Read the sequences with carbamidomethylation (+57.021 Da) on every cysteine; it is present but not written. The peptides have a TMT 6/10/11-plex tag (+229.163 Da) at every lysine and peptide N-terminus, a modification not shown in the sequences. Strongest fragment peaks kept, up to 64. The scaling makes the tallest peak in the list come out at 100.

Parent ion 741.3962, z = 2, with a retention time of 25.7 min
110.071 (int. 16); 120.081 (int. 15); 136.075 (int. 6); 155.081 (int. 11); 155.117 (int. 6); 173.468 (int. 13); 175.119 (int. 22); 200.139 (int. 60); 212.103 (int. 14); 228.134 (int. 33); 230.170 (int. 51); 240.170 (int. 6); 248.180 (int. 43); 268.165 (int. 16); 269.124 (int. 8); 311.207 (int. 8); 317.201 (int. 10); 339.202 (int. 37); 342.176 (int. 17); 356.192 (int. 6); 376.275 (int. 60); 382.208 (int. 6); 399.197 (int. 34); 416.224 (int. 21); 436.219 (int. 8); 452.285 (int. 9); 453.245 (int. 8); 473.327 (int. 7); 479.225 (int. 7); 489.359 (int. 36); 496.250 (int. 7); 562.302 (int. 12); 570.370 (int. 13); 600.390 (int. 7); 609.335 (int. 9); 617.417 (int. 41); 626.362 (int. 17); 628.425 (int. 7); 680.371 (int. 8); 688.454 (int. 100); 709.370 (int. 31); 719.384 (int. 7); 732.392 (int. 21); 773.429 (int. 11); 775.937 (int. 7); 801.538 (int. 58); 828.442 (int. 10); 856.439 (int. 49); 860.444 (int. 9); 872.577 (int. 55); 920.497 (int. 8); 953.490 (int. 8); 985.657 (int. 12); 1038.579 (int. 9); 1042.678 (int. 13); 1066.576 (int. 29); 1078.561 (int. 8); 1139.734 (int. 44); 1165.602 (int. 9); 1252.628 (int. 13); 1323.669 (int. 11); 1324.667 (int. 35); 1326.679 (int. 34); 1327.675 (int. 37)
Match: SSGTFFPIPGSR
Assignment confidence: fairly high
PTMs: only the fixed ones; Elemental formula: C65[13C]4H105N16[15N]O19; Theoretical neutral mass: 1480.7877 Da; Protein's organism: Chaetomium thermophilum; Measured neutral mass: 1480.778 Da; Residues the ladder does not order: G3-T4, P9-S11
Interpreted peaks: 230.170 [tag ion] | 856.439 [b(6)] | 399.197 [y(4)-17] | 709.370 [b(5)] | 1066.576 [b(8)] | 175.119 [y(1)] | 732.392 [precursor-18^2+] | 416.224 [y(4)] | 626.362 [y(6)] | 268.165 [internal IPG] | 120.081 [imm(F)] | 562.302 [b(4)] | 773.429 [y(7)] | 317.201 [b(1)] | 828.442 [a(6)] | 609.335 [y(6)-17] | 1038.579 [a(8)] | 1165.602 [y(11)] | 1078.561 [y(10)] | 953.490 [b(7)] | 920.497 [y(8)]

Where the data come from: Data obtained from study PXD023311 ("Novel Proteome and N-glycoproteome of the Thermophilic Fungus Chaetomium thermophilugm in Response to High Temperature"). The sample was sourced from Thermochaetoides thermophila. For digestion, trypsin was used. The mass spectrometer used was Q Exactive Plus, with HCD as the fragmentation method.